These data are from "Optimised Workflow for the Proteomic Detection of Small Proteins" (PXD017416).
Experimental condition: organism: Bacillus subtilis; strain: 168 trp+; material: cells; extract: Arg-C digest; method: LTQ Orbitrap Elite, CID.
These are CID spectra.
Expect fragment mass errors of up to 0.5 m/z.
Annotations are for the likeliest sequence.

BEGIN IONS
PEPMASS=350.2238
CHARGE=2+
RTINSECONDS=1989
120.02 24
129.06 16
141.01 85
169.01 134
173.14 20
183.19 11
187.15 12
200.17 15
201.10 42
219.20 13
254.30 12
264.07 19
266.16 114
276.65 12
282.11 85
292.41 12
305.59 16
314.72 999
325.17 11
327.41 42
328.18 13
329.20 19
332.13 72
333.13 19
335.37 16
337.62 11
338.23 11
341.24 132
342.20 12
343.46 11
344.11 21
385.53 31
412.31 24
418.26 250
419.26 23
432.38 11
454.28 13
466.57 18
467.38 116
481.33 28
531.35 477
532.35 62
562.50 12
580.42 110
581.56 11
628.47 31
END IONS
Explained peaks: 120.02 (y1 +T) | 418.26 (y4 +AKV) | 531.35 (y5 +I) | 266.16 (y5(2+)) | 628.47 (y6 +P) | 314.72 (y6(2+)) | 169.01 (b2 +AP) | 282.11 (b3 +I) | 481.33 (b5 +AK) | 580.42 (b6 +V) | 201.10 (y2-18) | 141.01 (a2) | 341.24 (precursor-18(2+)) | 419.26 (y4 13C) | 532.35 (y5 13C) | 581.56 (b6 13C)
Assignment: APIAKVT
Match confidence: 98%
Modified residues: none | Theoretical neutral mass: 698.4327 Da | Explained intensity: 80% | Cleavages seen: 5 of 6 | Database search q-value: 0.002 | Measured neutral mass: 698.433 Da | Order not fixed by the main ion series: A4-K5